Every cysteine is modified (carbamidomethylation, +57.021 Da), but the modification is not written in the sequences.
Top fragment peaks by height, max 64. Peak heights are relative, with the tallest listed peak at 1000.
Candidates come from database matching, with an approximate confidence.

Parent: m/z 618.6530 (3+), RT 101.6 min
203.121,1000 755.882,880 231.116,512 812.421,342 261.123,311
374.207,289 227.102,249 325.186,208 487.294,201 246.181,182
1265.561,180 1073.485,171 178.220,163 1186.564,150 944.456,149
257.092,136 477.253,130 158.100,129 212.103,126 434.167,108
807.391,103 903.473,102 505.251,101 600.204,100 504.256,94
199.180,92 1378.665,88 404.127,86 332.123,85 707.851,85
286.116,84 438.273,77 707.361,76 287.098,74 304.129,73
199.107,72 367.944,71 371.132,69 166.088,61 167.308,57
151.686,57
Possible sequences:
#1 MVLPNLLEHETMAEVK [0.99]
PTMs: none
Calculated monoisotopic mass: 1852.9427 Da
Precursor error: -3.0 ppm
Bonds covered: 8 of 15
From protein: Secreted frizzled-related protein 1 (SFRP1, Q8N474)
Residues: 76-91
Residues whose order the peaks leave open: M1-V2, N5-L6, E10-E14, V15-K16
What each peak is:
  203.121 a2
  212.103 internal-PN
  231.116 b2
  246.181 y2
  325.186 internal-LPN
  438.273 internal-LPNL
  504.256 y13 3+
  707.361 y12 2+
  755.882 y13 2+
  807.391 y7
  812.421 y14 2+
  944.456 y8
  1073.485 y9
  1186.564 y10

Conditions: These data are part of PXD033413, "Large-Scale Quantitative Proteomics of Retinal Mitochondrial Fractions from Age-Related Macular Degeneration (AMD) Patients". The sample originates from Homo sapiens. RPE pellets freeze/thawed, differential centrifugation to organelle-enriched fraction; surfactant cocktail extraction, precipitation, on-pellet tryptic digestion; nano-LC (65 cm C18, 180 min) Orbitrap Fusion Lumos DDA, HCD, 240k MS1 (IonStar label-free). Sample details: material: retinal pigment epithelium, organelle-enriched fraction; clinical group: early AMD (Minnesota Grading System stage 2). Protein cleavage by trypsin. MS instrument: Orbitrap Fusion Lumos.